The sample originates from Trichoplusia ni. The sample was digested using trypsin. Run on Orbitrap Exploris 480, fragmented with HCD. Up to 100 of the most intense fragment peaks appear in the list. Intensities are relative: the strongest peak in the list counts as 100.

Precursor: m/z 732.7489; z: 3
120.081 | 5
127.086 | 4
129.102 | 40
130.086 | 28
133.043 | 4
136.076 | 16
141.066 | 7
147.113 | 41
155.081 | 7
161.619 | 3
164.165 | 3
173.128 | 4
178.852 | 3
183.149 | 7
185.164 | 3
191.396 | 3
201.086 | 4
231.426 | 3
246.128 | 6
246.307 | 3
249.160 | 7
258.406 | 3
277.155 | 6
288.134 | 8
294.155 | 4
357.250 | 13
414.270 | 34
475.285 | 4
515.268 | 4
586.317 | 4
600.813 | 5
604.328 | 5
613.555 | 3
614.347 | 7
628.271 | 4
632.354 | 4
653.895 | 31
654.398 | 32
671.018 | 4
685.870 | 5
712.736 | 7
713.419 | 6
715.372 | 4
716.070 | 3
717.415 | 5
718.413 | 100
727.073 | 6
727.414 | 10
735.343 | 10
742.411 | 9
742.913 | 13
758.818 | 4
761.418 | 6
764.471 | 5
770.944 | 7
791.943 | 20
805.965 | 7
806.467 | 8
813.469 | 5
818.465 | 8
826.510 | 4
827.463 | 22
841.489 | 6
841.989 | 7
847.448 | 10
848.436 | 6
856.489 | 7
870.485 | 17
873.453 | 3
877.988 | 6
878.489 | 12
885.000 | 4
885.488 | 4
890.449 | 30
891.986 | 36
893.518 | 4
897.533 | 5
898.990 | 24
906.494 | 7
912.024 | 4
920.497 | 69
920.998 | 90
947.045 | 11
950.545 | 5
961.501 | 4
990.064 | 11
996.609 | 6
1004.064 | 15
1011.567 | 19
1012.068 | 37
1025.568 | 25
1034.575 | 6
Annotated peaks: 147.113 [y1 +K], 357.250 [y3 +PL], 414.270 [y4 +G], 614.347 [y6 +AE], 713.419 [y7 +V], 826.510 [y8 +L], 897.533 [y9 +A], 996.609 [y10 +V], 653.895 [y13 2+ +PGR], 718.413 [y14 2+ +E], 841.489 [y16 2+ +FV], 141.066 [b1 +[+43.0058]-P], 288.134 [b2 +F], 515.268 [b4 +AR], 761.418 [b6 +FV], 890.449 [b7 +E], 600.813 [b10 2+ +PGR], 685.870 [b12 2+ +VA], 742.411 [b13 2+ +L], 791.943 [b14 2+ +V], 827.463 [b15 2+ +A], 891.986 [b16 2+ +E], 920.497 [b17 2+ +G], 1025.568 [b19 2+ +PL], 129.102 [y1-H2O], 130.086 [y1-NH3], 818.465 [b15-H2O 2+], 727.073 [prec-NH3 3+], 127.086 [PG-CO internal], 155.081 [PG internal], 201.086 [AE internal], 120.081 [imm F], 654.398 [y13 2+ M+1], 727.414 [prec-NH3 3+ M+1], 742.913 [b13 2+ M+1], 841.989 [y16 2+ M+1], 920.998 [b17 2+ M+1]
Proposed peptide: [+43.0058]-PFARFVEPGRVALVAEGPLK (60%) or something else (40%)
Precursor neutral mass: 2195.225 Da